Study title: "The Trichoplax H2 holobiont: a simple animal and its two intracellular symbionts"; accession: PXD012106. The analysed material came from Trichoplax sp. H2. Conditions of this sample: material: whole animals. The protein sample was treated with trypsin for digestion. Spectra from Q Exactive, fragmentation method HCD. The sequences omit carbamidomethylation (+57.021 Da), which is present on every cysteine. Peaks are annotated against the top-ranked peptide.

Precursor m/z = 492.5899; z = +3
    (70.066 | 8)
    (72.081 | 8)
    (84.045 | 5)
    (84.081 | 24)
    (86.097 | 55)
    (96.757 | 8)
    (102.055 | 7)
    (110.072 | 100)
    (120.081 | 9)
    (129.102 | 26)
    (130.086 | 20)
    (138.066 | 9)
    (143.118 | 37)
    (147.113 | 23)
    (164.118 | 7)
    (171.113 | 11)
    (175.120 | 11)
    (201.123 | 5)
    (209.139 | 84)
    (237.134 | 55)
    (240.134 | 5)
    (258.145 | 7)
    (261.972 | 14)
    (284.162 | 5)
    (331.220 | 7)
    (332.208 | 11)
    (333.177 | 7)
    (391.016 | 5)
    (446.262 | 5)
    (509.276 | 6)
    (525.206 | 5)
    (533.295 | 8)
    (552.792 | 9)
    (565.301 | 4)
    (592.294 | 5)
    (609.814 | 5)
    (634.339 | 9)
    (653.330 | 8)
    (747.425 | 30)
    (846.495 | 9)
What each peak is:
immonium V 72.081
immonium L/I 86.097
a2 143.118
b2 171.113
y1 175.120
b3-H2O 240.134
b3 258.145
y2 331.220
y9²⁺ 509.276
y10²⁺ 552.792
y11²⁺ 609.814
y12²⁺ 653.330
Likeliest peptide: GLSNSGSVNTLDRR - 0.90
PTMs: none; Elemental formula: C58H102N22O23; Calculated monoisotopic mass: 1474.7488 Da; Precursor mass error: -0.6 ppm; Share of listed intensity explained: 25%; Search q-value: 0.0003; Residues the ladder does not order: G1-L2, G6-D12
Looks chimeric with: HVLTSLGEK, charge 2, m/z 492.28; its peaks: y1 147.113, b2 237.134, y3 333.177, y4 446.262, y5 533.295, y6 634.339, y7 747.425, y8 846.495